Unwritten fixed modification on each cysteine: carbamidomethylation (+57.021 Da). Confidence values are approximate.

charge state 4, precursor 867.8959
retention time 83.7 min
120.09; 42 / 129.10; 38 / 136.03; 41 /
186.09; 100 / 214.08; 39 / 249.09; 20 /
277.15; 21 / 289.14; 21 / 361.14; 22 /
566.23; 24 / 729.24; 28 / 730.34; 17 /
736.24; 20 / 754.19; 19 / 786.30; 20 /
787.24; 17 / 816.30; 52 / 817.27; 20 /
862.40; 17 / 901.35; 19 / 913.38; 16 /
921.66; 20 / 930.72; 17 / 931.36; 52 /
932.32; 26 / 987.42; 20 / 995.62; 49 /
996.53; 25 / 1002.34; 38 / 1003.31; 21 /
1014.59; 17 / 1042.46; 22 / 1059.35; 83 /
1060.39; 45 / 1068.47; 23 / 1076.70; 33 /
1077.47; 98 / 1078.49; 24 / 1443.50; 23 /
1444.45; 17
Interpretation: NVFETYFTSNIYEECKPSSIGADSYNGFTK, very high, 99%
Modified residues: only the fixed ones; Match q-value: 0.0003; Protein: Uncharacterized protein (A0A913YDI8); Residues: 52-81; Stretches of unproven order: N1-V2, E4-Y6, T8-I11, E14-C15, P17-I20, G21-A22, N26-K30
Annotated peaks:
* 566.23 = y5
* 729.24 = y6 +Y
* 816.30 = y7 +S
* 931.36 = y8 +D
* 1059.35 = y10 +GA
* 1443.50 = y14
* 786.30 = y15++ +K
* 930.72 = y17++ +EC
* 995.62 = y18++ +E
* 1077.47 = y19++ +Y
* 214.08 = b2 +NV
* 361.14 = b3 +F
* 754.19 = b6 +ETY
* 901.35 = b7 +F
* 129.10 = y1-H2O
* 913.38 = y8-H2O
* 1042.46 = y10-NH3
* 736.24 = b6-H2O
* 186.09 = a2
* 1002.34 = y9 or b8
* 1068.47 = y19-NH3++ or y19-H2O++
* 120.09 = Imm-F
* 136.03 = Imm-Y
* 730.34 = y6 iso1
* 817.27 = y7 iso1
* 932.32 = y8 iso1
* 1060.39 = y10 iso1
* 1444.45 = y14 iso1

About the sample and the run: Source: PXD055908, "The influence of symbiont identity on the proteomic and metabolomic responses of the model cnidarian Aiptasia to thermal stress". The sample comes from Exaiptasia diaphana. The sample: material: host tissue fraction (symbionts removed). Peptides were produced with trypsin as the protease. The peptide ions were fragmented by HCD; the mass spectrometer was Orbitrap Fusion Lumos. Low-resolution MS/MS; allow 0.5 m/z on fragment masses.